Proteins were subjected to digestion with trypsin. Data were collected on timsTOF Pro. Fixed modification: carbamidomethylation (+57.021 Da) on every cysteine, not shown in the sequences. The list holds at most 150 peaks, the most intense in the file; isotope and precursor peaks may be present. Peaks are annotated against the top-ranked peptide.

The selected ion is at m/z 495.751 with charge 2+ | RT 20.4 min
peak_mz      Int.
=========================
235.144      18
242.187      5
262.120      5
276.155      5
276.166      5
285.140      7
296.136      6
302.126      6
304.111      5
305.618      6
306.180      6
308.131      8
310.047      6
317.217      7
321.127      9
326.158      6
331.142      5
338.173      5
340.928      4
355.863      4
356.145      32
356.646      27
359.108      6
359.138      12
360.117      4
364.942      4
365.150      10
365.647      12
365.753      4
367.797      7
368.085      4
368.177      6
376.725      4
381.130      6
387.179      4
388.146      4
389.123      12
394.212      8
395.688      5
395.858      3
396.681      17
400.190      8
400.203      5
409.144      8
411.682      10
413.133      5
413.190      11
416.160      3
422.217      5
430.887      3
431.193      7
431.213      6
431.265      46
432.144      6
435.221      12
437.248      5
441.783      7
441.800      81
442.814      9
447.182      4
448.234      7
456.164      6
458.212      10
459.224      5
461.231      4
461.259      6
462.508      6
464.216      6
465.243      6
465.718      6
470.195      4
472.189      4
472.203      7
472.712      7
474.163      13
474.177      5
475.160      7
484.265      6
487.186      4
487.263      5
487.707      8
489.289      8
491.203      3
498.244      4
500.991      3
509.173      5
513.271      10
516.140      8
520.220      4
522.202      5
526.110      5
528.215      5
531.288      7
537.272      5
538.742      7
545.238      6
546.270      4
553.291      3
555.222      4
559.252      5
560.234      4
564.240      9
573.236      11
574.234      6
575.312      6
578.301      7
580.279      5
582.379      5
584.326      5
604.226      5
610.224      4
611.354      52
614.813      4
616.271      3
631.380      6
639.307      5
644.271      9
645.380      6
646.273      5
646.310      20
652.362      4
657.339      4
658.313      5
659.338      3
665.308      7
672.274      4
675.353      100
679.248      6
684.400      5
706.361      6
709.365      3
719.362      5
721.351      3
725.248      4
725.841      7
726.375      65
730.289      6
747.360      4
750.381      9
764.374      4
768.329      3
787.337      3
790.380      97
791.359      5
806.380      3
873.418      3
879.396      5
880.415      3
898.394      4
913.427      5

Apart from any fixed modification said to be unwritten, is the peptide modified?
Yes, the peptide bears oxidation on M5.

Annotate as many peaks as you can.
[(317.217, "y3 +VAK"), (431.265, "y4 +N"), (578.301, "y5 +M[+15.9949]"), (675.353, "y6 +P"), (338.173, "y6++"), (790.380, "y7 +D"), (395.688, "y7++"), (560.234, "b5"), (611.354, "y6-CH4SO"), (658.313, "y6-NH3"), (306.180, "y6-CH4SO++"), (387.179, "y7-NH3++"), (359.138, "int PM[+15.9949]N"), (458.212, "int PM[+15.9949]NV")]

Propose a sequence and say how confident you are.
1) SIDPM[+15.9949]NVAK [almost certain, 99%]

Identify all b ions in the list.
b5.

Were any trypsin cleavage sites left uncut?
None were missed.